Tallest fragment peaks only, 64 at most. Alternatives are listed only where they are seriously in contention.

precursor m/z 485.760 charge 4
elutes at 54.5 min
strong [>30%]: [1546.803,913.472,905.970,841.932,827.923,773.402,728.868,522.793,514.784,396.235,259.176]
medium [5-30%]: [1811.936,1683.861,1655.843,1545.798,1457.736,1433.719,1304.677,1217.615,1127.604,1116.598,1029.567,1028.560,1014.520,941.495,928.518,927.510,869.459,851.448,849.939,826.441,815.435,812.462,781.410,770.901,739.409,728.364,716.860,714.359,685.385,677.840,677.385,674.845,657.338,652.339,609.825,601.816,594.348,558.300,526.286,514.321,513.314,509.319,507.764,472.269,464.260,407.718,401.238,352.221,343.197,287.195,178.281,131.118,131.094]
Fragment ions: 131.09 z1 +K, 287.20 z2 +R, 401.24 z3 +N, 514.32 z4 +I, 685.39 z6 +GN, 343.20 z6^2+, 407.72 z7^2+ +E, 927.51 z8 +L, 464.26 z8^2+, 1028.56 z9 +T, 514.78 z9^2+, 558.30 z10^2+ +S, 601.82 z11^2+ +S, 652.34 z12^2+ +T, 716.86 z13^2+ +E, 1545.80 z14 +L, 773.40 z14^2+, 841.93 z15^2+ +H, 131.12 c1 +L, 259.18 c2 +Q, 396.24 c3 +H, 509.32 c4 +L, 739.41 c6 +ET, 826.44 c7 +S, 913.47 c8 +S, 1014.52 c9 +T, 507.76 c9^2+, 1127.60 c10 +L, 657.34 c12^2+ +EG, 714.36 c13^2+ +N, 770.90 c14^2+ +I, 827.92 c15^2+ +N, 905.97 c16^2+ +R, 815.44 z7+H, 928.52 z8+H, 1029.57 z9+H, 1116.60 z10+H, 1304.68 z12+H, 1433.72 z13+H, 1546.80 z14+H, 1683.86 z15+H
Candidates, best first: {"LQHLETSSTLEGNINRK": "near certain"}
Intensity explained: 78%; Bonds covered: 16 of 16; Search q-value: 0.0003; Protein match: Protein shisa-like-2B (Shisal2b, Q9D1Y9); Residues: 106-122; Neutral mass: 1939.011 Da; Order taken from the database: none

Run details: The sample was prepared from Mus musculus. Proteolysis: trypsin. Measured on LTQ Orbitrap (ETD).